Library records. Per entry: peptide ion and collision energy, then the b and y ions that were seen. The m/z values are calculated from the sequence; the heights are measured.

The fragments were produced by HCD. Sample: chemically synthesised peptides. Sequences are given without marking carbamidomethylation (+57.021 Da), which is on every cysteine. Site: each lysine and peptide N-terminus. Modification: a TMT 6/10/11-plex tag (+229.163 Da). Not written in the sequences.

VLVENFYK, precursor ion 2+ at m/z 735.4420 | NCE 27
329.239, 100 <b1> | 376.276, 47 <y1> | 442.323, 84 <b2> | 539.339, 35 <y2> | 541.391, 79 <b3> | 571.326, 9 <y7++> | 670.434, 62 <b4> | 686.407, 31 <y3> |
784.477, 21 <b5> | 800.450, 58 <y4> | 929.493, 54 <y5> | 931.545, 22 <b6> | 1028.561, 42 <y6> | 1094.608, 19 <b7> | 1141.646, 81 <y7>

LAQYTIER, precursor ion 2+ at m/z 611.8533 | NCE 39
175.119, 100 <y1> | 304.162, 8 <y2> | 343.254, 35 <b1> | 414.291, 28 <b2> | 417.246, 5 <y3> | 518.293, 7 <y4> | 542.350, 58 <b3> | 681.357, 7 <y5> |
705.413, 29 <b4> | 806.461, 28 <b5> | 809.415, 7 <y6> | 880.452, 24 <y7> | 919.545, 6 <b6> | 1048.588, 10 <b7>

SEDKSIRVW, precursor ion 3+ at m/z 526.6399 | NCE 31
205.097, 30 <y1> | 304.166, 13 <y2> | 446.245, 10 <b2> | 459.768, 22 <b4++> | 460.267, 18 <y3> | 503.284, 46 <b5++> | 509.324, 100 <y6++> | 559.827, 33 <b6++> |
561.272, 68 <b3> | 566.837, 21 <y7++> | 573.351, 7 <y4> | 631.359, 13 <y8++> | 660.383, 11 <y5>